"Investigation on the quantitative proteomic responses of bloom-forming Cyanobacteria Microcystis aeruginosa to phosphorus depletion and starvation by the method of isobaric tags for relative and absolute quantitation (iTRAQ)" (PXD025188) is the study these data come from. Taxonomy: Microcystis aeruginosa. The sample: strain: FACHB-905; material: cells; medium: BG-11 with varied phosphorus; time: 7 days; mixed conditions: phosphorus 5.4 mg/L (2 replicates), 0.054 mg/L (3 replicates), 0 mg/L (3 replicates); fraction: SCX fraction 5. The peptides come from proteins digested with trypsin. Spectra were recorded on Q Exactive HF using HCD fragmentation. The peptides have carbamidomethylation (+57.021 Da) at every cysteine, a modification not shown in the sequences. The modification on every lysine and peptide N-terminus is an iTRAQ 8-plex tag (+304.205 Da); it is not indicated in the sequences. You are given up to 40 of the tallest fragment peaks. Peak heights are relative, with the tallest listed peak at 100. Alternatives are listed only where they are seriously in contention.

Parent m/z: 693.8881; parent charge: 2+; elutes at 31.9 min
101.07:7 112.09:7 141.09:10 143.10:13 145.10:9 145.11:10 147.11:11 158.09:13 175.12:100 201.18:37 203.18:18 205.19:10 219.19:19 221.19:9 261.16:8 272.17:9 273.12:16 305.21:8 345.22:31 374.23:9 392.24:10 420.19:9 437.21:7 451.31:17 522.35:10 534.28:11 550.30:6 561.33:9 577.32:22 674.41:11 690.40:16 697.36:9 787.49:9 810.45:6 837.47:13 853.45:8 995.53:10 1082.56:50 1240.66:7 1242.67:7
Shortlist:
#1 SGQIFIFDR | firm
Mods: only the fixed ones
Calculated mass: 1385.7610 Da
Backbone bonds with an ion: 6 of 8
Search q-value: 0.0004
Protein: Transglutaminase-like domain-containing protein (MAE_05380, B0JP49)
Measured neutral mass: 1385.762 Da
What each peak is: 175.12 y1; 577.32 b3; 690.40 b4; 273.12 y2-17; 158.09 y1-17; 837.47 b5; 995.53 y8; 392.24 b1; 697.36 y5; 420.19 y3-17; 305.21 intact tag; 112.09 imm R-17; 437.21 y3; 101.07 imm Q; 550.30 y4; 810.45 y6